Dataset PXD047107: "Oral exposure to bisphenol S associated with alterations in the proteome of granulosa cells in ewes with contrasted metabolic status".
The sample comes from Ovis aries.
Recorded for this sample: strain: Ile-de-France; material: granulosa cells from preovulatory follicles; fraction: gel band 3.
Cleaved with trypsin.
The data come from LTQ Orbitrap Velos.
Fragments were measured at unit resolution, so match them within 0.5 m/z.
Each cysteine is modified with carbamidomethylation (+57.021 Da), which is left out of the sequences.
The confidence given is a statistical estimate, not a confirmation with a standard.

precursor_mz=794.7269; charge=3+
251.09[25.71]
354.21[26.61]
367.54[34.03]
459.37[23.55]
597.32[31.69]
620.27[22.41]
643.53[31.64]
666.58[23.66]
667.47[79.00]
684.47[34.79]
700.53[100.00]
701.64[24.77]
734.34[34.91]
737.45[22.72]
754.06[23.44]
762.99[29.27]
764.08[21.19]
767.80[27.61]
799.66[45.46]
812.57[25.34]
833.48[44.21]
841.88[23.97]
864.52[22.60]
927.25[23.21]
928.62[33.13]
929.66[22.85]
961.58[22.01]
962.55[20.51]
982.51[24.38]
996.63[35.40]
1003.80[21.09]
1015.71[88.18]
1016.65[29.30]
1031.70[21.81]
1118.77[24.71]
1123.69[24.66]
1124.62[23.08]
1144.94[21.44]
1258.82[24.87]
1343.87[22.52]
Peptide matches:
  HIDCAHVYQNESEVGLALQAK (confidence 90%)
Mods: only the fixed ones
Molecular formula: C102H160N30O34S
Theoretical neutral mass: 2381.1434 Da
Precursor error: +6.5 ppm
Bonds covered: 13 of 20
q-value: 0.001
Neutral mass: 2381.159 Da
Residues whose order the peaks leave open: H1-A5, N10-E11, L18-A20
Peak assignments: y4 at 459.37 | b5 at 597.32 | y6 at 643.53 | b11(2+) at 684.47 | y7 at 700.53 | y7 13C at 701.64 | b6 at 734.34 | y8 at 799.66 | b7 at 833.48 | b14(2+) at 841.88 | b16(2+) at 927.25 | y9 at 928.62 | y9 13C at 929.66 | b8 at 996.63 | y10 at 1015.71 | y10 13C at 1016.65 | b20(2+) at 1118.77 | y12 at 1258.82